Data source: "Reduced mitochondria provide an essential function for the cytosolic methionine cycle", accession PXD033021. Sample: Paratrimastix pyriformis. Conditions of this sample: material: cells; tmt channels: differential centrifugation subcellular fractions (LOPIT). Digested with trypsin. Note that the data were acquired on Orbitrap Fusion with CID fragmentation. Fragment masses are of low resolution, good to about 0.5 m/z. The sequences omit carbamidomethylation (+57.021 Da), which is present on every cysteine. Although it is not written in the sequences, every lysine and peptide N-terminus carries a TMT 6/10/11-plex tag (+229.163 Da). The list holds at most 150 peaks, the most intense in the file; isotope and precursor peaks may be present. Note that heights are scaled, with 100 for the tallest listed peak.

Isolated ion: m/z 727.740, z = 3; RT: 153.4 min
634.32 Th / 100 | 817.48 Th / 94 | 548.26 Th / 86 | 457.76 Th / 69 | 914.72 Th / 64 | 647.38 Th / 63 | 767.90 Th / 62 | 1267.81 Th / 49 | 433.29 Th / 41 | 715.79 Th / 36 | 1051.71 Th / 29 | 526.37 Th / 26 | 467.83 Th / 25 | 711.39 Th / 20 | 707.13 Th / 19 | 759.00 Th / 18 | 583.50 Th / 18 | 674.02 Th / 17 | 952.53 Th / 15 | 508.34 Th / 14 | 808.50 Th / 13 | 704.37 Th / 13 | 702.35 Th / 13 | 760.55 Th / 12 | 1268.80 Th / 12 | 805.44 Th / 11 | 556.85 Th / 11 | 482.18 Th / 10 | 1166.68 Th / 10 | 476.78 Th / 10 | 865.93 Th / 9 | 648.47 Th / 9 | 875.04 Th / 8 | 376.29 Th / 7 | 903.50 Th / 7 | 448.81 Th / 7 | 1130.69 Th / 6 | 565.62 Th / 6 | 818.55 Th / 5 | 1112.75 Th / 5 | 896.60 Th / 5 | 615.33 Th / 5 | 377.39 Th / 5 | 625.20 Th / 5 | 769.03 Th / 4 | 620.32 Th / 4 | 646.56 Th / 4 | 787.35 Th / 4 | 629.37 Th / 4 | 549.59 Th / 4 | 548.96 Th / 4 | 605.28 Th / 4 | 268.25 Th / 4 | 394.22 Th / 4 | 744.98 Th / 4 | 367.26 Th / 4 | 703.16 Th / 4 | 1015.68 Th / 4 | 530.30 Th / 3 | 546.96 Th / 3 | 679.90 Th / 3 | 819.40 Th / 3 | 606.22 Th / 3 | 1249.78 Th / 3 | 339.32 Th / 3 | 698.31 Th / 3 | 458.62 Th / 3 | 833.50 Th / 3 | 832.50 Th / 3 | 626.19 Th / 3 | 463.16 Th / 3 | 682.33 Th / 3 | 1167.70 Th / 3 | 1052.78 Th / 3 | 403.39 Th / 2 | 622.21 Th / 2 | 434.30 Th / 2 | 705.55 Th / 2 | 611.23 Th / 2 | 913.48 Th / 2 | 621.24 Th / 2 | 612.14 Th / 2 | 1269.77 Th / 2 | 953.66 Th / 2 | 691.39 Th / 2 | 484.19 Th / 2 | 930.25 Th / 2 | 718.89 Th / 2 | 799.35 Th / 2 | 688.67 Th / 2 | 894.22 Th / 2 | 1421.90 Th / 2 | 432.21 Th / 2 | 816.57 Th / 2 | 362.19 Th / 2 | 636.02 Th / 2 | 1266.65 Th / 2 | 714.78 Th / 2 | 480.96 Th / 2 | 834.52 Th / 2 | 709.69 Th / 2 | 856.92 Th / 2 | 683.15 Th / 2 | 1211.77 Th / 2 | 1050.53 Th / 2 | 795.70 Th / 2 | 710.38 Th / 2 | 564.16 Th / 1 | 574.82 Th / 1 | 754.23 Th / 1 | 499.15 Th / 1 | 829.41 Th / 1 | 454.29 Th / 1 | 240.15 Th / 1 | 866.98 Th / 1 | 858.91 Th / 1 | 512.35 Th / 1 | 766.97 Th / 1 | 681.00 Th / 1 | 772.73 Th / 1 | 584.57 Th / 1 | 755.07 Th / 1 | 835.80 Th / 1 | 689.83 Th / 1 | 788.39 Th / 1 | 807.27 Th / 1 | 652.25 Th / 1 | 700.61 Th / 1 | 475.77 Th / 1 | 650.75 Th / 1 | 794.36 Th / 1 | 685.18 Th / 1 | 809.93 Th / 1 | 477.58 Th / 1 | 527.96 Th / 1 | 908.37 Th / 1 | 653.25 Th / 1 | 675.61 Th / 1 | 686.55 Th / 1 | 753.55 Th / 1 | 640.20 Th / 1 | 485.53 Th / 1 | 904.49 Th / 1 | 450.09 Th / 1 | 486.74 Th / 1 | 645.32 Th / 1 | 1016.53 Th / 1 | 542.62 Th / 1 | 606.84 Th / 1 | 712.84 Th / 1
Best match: FPMVTFVDTPGLVDGK
Match confidence: 0.99
Alternatives: none found
PTMs: only the fixed ones; Molecular formula: C96[13C]8H163N19[15N]2O27S; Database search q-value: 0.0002; Taxon: Paratrimastix pyriformis; Observed mass: 2180.198 Da
Explained peaks: 376.29 [y1], 433.29 [y2], 434.30 [y2 isotope], 457.76 [y7++], 476.78 [b6++], 508.34 [y8++], 526.37 [b7++], 530.30 [y3-H2O], 548.26 [y3], 556.85 [y9-H2O++], 605.28 [b3], 615.33 [y10++], 629.37 [y4-H2O], 634.32 [b9++], 647.38 [y4], 648.47 [y4 isotope], 674.02 [b10-H2O++], 702.35 [b11-H2O++], 704.37 [b4], 705.55 [b4 isotope], 711.39 [b11++], 759.00 [b12-H2O++], 760.55 [y5], 767.90 [b12++], 805.44 [b5], 808.50 [b13-H2O++], 817.48 [y6], 818.55 [y6 isotope], 865.93 [b14-H2O++], 875.04 [b14++], 896.60 [y7-H2O], 914.72 [y7], 952.53 [b6], 953.66 [b6 isotope], 1015.68 [y8], 1016.53 [y8 isotope], 1051.71 [b7], 1052.78 [b7 isotope], 1130.69 [y9], 1166.68 [b8], 1167.70 [b8 isotope], 1267.81 [b9], 1268.80 [b9 isotope]